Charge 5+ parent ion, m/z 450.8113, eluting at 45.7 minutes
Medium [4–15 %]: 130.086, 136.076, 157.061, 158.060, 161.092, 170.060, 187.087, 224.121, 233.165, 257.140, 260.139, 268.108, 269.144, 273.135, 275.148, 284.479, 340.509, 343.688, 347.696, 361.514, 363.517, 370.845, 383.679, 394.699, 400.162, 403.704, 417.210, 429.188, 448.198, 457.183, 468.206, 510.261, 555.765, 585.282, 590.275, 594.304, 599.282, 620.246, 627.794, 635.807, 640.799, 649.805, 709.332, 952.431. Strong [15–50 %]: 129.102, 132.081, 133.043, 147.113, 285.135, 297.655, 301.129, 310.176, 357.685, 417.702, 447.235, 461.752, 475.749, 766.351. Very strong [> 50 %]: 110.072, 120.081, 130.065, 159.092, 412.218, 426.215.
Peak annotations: y1 +K = 147.113, y2 +Y = 310.176, y3 +H = 447.235, y3++ = 224.121, y4 +F = 594.304, y4++ = 297.655, y5 +D = 709.332, y6 +G = 766.351, y6++ = 383.679, y7 +W = 952.431, b6++ = 357.685, b7++ +H = 426.215, b7+++ = 284.479, b8++ +V = 475.749, b9++ +C[Carbamidomethyl] = 555.765, b9+++ = 370.845, b10++ +S = 599.282, b11++ +T = 649.805, y1-H2O = 129.102, y1-NH3 = 130.086, y7-NH3++ = 468.206, b7-H2O++ = 417.210, b7-NH3++ = 417.702, b10-H2O++ = 590.275, b11-H2O++ = 640.799, internal FH-CO = 257.140, internal HY-CO = 273.135, internal FH = 285.135, internal HY = 301.129, internal DFH = 400.162, internal FHY = 448.198, internal GDFH = 457.183, H immonium = 110.072, F immonium = 120.081, C(cam) immonium = 133.043, Y immonium = 136.076, W immonium = 159.092
Proposed peptide: EARSRNHVC[Carbamidomethyl]STWGDFHYK
Chance of being right: 99%
Lower-ranked matches: none
Error: +0.7 ppm
Intensity explained: 68%
Cleavages seen: 12 of 17
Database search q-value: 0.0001
Taxon: Mus musculus
Neutral mass: 2249.020 Da
Order not fixed by the main ion series: E1-N6

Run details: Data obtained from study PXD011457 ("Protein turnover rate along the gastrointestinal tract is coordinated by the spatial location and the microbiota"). Biological source: Mus musculus. Recorded for this sample: fraction: SAX fraction pH 3. Proteins were subjected to digestion with trypsin. The fragments were produced by HCD.